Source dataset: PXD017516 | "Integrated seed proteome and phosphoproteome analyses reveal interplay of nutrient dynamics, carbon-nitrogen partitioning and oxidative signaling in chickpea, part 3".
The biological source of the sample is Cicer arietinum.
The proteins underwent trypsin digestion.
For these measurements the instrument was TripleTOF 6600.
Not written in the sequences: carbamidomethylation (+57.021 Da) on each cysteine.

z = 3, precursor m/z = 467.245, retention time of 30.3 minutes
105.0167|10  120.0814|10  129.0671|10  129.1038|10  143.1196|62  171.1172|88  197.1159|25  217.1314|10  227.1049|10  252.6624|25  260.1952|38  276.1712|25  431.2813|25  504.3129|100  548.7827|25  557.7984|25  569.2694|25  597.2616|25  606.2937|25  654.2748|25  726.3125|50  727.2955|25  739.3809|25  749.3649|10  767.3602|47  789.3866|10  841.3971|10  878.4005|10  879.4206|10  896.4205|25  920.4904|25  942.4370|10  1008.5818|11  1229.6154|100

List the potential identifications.
* GLDGHSSLEPFKL (firm, 99%)

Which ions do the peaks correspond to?
260.1952 y2
504.3129 y4
252.6624 y4(2+)
920.4904 y8
557.7984 y10(2+)
1229.6154 y11
654.2748 b7
767.3602 b8
896.4205 b9
548.7827 y10-H2O(2+)
606.2937 y11-H2O(2+)
749.3649 b8-H2O
878.4005 b9-H2O
143.1196 a2
276.1712 internal-FK
120.0814 Imm-F

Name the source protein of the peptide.
1-aminocyclopropane-1-carboxylate oxidase homolog 1-like (LOC101501042, A0A1S2Z532), residues 383 to 395 (shared; other genes: 2).